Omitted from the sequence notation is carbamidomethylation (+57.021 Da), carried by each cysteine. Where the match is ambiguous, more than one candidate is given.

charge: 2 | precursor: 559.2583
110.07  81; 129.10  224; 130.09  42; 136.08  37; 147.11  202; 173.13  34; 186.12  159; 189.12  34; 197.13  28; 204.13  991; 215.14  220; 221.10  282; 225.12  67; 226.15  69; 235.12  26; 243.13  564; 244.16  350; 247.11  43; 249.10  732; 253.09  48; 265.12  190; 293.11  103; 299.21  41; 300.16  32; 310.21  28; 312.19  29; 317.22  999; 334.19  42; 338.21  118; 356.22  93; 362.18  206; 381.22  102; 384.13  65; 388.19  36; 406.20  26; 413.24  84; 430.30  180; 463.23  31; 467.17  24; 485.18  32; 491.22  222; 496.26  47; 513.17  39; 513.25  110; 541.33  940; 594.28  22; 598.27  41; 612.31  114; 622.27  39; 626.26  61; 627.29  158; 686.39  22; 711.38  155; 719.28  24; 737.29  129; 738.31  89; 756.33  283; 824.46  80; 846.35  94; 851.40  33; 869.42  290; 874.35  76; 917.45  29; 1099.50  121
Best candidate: [-17.0265]-QHLEMDHPK (0.99)
Modifications: cyclisation to pyroglutamate on the N-terminus
Formula: C48H72N14O15S
Monoisotopic mass: 1116.5022 Da
Precursor error: -0.2 ppm
Explained intensity: 38%
Bond coverage: 7 of 8
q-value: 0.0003
Order not shown by the fragments: Q1-H2
Peaks accounted for: 147.11 [y1]; 244.16 [y2]; 381.22 [y3]; 627.29 [y5]; 756.33 [y6]; 869.42 [y7]; 249.10 [b2]; 362.18 [b3]; 491.22 [b4]; 622.27 [b5]; 737.29 [b6]; 874.35 [b7]; 129.10 [y1-H2O]; 130.09 [y1-NH3]; 226.15 [y2-H2O]; 851.40 [y7-H2O]; 719.28 [b6-H2O]; 221.10 [a2]; 334.19 [a3]; 463.23 [a4]; 846.35 [a7]; 384.13 [MDH internal]; 110.07 [Imm-H]

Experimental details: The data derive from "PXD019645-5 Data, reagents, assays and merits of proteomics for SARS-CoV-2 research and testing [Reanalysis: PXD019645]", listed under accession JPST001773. Enzyme: trypsin. Analysis was carried out on Orbitrap Fusion Lumos.